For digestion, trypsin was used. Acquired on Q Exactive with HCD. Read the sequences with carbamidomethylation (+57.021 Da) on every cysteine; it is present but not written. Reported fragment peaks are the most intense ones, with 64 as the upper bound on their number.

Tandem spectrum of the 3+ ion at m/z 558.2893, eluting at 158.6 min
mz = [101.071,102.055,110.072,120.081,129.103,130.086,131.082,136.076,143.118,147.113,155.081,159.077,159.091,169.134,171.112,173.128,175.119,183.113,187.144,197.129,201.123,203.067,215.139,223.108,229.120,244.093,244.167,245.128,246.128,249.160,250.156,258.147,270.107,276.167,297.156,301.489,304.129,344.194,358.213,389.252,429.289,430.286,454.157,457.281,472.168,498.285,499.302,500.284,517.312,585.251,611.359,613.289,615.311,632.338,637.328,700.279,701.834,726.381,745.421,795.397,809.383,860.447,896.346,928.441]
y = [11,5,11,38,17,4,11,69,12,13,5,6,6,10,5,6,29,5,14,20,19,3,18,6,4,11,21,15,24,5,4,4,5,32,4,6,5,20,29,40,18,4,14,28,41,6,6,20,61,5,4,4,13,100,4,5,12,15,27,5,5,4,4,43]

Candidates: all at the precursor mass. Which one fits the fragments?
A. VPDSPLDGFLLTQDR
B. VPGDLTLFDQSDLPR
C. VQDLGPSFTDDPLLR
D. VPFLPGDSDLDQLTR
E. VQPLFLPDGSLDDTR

Option D. Matched b and y ions: 5 for A, 3 for B, 1 for C, 13 for D and 2 for E.

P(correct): 0.99
Peak identities: y5 at 632.34, y4 at 517.31, b9 at 928.44, PGDSD internal at 472.17, y3 at 389.25, F immonium at 120.08, y2 at 276.17, PFL internal at 358.21, y1 at 175.12, b4 at 457.28, y6 at 745.42, b3 at 344.19, y4-NH3 at 500.28, b2 at 197.13, DL-CO internal at 201.12, a4 at 429.29, LT internal at 215.14, b7 at 726.38, PF internal at 245.13, LT-CO internal at 187.14, y5-NH3 at 615.31, DQ internal at 244.09, Q immonium at 101.07, a2 at 169.13, y4-H2O at 499.30, PGD internal at 270.11, PG internal at 155.08, PGDSDL internal at 585.25, b8-H2O at 795.40, DL internal at 229.12, y7 at 860.45, y4-H2O++ at 250.16, b6 at 611.36, DS internal at 203.07